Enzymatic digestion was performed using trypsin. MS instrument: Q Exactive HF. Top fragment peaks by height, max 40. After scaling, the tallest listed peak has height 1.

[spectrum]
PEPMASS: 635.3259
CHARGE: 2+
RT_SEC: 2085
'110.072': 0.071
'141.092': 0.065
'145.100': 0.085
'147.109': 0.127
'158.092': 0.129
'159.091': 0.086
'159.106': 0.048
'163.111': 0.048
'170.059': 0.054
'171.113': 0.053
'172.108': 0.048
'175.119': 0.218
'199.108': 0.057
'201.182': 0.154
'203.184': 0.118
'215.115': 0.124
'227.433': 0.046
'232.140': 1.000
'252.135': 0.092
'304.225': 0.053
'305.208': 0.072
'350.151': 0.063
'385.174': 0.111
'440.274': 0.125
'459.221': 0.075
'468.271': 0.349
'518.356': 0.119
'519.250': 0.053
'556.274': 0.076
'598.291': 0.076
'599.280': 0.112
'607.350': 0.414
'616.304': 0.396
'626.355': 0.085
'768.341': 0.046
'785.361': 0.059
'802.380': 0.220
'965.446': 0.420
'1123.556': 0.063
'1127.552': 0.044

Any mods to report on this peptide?
Yes; an iTRAQ 8-plex tag on the N-terminus.

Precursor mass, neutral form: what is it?
1268.637 Da; that is (m/z − 1.00728) times 2.

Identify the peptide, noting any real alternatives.
  [iTRAQ8plex]-YWPTADGR | high, 99%

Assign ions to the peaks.
175.119 [y1], 232.140 [y2], 519.250 [y5], 616.304 [y6], 802.380 [y7], 468.271 [b1], 158.092 [y1-NH3], 215.115 [y2-NH3], 598.291 [y6-H2O], 599.280 [y6-NH3], 785.361 [y7-NH3], 440.274 [a1], 626.355 [a2], 171.113 [int PT-CO], 199.108 [int PT], 385.174 [int PTAD], 159.091 [imm. W]

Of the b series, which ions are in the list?
b1.

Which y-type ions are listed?
y1, y2, y5, y6 and y7.

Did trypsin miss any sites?
None present.

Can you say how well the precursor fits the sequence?
With a calculated m/z of 635.3301, the error comes to -6.6 ppm.